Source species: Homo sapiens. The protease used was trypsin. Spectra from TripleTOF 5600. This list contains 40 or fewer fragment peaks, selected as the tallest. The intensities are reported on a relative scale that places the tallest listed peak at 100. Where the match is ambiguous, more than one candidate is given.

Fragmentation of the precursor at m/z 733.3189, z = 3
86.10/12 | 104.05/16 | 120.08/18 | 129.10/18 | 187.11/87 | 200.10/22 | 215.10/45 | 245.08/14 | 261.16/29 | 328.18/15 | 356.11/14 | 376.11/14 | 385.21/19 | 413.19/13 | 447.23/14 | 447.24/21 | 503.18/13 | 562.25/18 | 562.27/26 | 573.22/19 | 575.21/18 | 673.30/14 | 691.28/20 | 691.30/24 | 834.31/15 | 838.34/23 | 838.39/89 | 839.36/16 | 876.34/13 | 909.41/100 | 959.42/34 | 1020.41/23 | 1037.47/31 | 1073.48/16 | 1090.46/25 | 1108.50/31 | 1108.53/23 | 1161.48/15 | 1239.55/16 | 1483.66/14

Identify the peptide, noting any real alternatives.
DVLGMAQDEMAQAFEDWNK
Confidence in the match: firm, 99%
Next best: none found

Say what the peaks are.
y2 261.16, y3 447.24, y4 562.27, y5 691.30, y6 838.39, y7 909.41, y8 1037.47, y9 1108.50, y10 1239.55, b2 215.10, b3 328.18, b4 385.21, b9 959.42, b10 1090.46, b11 1161.48, y1-H2O 129.10, y5-H2O 673.30, a2 187.11, internal-AQ 200.10, internal-DE 245.08, imm L/I 86.10, imm M 104.05, imm F 120.08

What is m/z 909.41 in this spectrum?
Ion y7 is the peak at m/z 909.41: the last 7 residues (AFEDWNK), charge 1+.

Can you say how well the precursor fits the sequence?
The m/z should be 733.3225 in theory, so the error is -4.9 ppm.

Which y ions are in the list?
y2, y3, y4, y5, y6, y7, y8, y9 and y10.

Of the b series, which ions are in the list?
b2, b3, b4, b9, b10 and b11.